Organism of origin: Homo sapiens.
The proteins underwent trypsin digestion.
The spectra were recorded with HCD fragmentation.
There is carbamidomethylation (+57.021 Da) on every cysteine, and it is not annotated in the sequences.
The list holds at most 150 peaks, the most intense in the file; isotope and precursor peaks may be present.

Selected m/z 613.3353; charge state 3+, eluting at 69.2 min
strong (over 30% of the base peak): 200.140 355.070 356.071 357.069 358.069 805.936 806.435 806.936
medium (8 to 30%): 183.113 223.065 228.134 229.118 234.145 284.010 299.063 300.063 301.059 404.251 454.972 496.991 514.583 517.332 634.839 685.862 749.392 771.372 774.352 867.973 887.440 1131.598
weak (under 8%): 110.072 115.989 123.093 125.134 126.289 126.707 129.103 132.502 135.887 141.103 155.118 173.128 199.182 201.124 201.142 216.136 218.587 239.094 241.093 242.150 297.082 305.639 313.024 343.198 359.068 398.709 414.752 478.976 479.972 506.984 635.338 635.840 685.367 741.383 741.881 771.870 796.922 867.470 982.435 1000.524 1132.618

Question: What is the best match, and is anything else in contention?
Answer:
- NILQTHGEWELLGLSK (secure)

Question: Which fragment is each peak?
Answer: 200.140 = a_2 | 806.435 = y_14^2 isotope | 805.936 = y_14^2 | 806.936 = y_14^2 2nd isotope | 404.251 = y_4 | 228.134 = b_2 | 234.145 = y_2 | 685.862 = y_12^2 isotope | 634.839 = y_11^2 | 1131.598 = y_10 | 517.332 = y_5 | 749.392 = y_13^2 | 796.922 = y_14-18^2 | 685.367 = y_12^2 | 635.338 = y_11^2 isotope | 635.840 = y_11^2 2nd isotope | 343.198 = int LQT | 110.072 = imm H | 201.142 = a_2 isotope | 216.136 = y_2-18 | 129.103 = y_1-18

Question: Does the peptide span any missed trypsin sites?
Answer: The peptide contains none.

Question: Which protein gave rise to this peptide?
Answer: 5-hydroxytryptamine receptor 3E (HTR3E, A5X5Y0), residues 207 to 222.

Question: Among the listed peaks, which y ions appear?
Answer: y2, y4, y5, y10, y11, y12, y13 and y14.